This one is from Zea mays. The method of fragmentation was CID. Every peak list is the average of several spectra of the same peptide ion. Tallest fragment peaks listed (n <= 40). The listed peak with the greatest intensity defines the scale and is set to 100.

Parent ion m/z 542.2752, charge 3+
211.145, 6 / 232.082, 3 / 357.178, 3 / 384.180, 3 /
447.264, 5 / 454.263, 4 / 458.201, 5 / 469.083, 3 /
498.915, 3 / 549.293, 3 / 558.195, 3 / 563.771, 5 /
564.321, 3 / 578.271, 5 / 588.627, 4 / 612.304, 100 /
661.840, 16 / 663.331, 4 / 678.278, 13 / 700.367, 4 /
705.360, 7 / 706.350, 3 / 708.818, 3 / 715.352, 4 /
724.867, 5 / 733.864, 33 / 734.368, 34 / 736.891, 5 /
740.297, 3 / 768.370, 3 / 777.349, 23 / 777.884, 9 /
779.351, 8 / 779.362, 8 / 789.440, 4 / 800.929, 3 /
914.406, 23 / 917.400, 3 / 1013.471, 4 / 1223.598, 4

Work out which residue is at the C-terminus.
Arginine, R.

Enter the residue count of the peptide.
15 residues long.

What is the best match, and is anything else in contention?
ASGSVPLVHVEDVC[Carbamidomethyl]R (0.99)

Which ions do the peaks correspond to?
612.30: y10(2+)
734.37: y13(2+) iso1
733.86: y13(2+)
914.41: y7
777.35: y6
661.84: y11(2+)
678.28: y5
705.36: y12(2+)
211.15: int. PL
447.26: int. PLVH
724.87: y13-H2O(2+)
563.77: y9(2+)
1013.47: y8
1223.60: y10
384.18: b5-H2O
768.37: y14-H2O(2+)

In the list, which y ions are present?
y5, y6, y7, y8, y9, y10, y11, y12 and y13.

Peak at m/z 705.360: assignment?
m/z 705.360, ion y12(2+), the last 12 residues (SVPLVHVEDVCR), charge 2+.

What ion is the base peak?
The peak at m/z 612.304 belongs to y10(2+), i.e. the last 10 residues (PLVHVEDVCR), charge 2+.